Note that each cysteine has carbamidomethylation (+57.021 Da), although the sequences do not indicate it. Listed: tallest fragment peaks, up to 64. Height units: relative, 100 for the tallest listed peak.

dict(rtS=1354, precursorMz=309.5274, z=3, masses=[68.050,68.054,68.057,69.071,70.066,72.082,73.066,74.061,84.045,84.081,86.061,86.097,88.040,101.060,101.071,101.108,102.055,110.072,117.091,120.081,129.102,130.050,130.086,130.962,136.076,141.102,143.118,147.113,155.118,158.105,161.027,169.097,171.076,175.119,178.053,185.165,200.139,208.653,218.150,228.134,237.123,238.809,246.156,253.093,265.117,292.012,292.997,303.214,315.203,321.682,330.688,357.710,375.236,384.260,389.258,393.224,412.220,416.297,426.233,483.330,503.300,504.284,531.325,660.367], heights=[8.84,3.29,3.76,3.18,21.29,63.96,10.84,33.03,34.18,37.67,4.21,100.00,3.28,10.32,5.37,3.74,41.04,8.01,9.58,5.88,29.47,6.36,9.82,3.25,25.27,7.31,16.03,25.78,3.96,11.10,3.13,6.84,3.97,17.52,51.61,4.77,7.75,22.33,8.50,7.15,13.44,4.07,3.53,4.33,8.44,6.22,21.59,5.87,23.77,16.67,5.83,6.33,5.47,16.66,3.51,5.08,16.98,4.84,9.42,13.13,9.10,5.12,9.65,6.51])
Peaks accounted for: y1 +K at 147.113, y1^2 at 74.061, y2 +A at 218.150, y3 +P at 315.203, y3^2 at 158.105, b2 +KA at 200.139, b4 +LA at 384.260, b5 +V at 483.330, y1-H2O at 129.102, y1-NH3 at 130.086, y4-H2O at 426.233, a1 at 101.108, imm(P) at 70.066, imm(V) at 72.082, imm(E-H2O) at 84.045, imm(K-NH3) at 84.081, imm(L/I) at 86.097, imm(E) at 102.055
Sequences that fit: {"KALAVEPAK": "almost certain"}
Modified residues: none
Molecular formula: C42H75N11O12
Precursor error: +0.8 ppm
Share of listed intensity explained: 54%
Backbone bonds with an ion: 6 of 8
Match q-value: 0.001
Residues the ladder does not order: K1-A2, L3-A4

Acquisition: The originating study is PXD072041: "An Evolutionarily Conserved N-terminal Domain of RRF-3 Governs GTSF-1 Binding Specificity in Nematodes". The study covers Caenorhabditis briggsae and Pristionchus pacificus. The sample: material: whole animals (gravid adults); genotype: wild type; treatment: IgG control (rabbit IgG); time: adult; extract: immunoprecipitation. Cleavage enzyme: trypsin. The instrument was Q Exactive Plus, and the fragmentation method was HCD.